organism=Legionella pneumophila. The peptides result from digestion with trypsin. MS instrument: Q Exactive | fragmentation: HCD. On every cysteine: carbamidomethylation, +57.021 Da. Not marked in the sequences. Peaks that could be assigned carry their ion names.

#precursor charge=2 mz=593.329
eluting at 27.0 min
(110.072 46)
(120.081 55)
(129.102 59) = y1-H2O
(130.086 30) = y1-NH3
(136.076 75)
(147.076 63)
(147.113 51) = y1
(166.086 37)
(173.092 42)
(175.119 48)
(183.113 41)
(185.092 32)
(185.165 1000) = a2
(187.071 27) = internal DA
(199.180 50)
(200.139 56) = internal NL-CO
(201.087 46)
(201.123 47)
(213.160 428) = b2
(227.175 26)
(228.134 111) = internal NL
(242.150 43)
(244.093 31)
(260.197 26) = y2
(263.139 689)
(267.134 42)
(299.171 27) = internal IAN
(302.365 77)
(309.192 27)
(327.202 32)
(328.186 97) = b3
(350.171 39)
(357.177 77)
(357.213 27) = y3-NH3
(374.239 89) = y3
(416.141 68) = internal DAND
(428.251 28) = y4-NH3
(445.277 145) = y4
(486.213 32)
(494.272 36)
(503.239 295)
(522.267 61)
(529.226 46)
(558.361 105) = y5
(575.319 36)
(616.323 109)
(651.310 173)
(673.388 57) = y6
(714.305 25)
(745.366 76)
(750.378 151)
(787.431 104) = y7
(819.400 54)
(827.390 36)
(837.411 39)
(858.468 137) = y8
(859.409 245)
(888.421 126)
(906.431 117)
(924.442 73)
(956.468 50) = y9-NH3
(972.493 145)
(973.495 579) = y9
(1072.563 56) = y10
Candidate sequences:
- LVDANDIANLK: 0.99
Modified residues: none | Formula: C51H88N14O18 | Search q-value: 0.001 | Order taken from the database: none